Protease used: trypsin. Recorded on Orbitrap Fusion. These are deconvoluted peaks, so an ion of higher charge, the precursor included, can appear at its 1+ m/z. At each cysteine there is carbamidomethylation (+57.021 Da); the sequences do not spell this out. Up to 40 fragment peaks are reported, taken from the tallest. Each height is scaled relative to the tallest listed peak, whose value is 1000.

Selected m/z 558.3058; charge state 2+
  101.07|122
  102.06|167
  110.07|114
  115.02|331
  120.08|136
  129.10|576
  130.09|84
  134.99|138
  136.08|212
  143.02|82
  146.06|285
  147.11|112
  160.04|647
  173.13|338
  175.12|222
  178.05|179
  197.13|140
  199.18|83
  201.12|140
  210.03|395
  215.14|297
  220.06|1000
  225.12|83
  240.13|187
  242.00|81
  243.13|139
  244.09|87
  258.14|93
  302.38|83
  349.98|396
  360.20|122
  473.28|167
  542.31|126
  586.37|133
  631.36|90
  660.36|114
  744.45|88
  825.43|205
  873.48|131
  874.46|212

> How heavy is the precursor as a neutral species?
Applying (m/z − 1.00728) × 2 yields 1114.597 Da.

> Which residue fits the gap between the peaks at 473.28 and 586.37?
That is a gap of 113.09, so it matches leucine or isoleucine (L/I) (residue mass 113.08).

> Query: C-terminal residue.
It is arginine (R).

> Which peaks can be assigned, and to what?
* 101.07 = immonium Q
* 102.06 = a1
* 175.12 = y1
* 215.14 = a2
* 225.12 = b2-H2O
* 243.13 = b2
* 360.20 = y3
* 473.28 = y4
* 586.37 = y5
* 873.48 = y8

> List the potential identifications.
ELESALLGQR [99%]

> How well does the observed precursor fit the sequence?
Referenced to the computed m/z of 558.3064, the error is -1.1 ppm.

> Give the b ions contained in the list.
b2.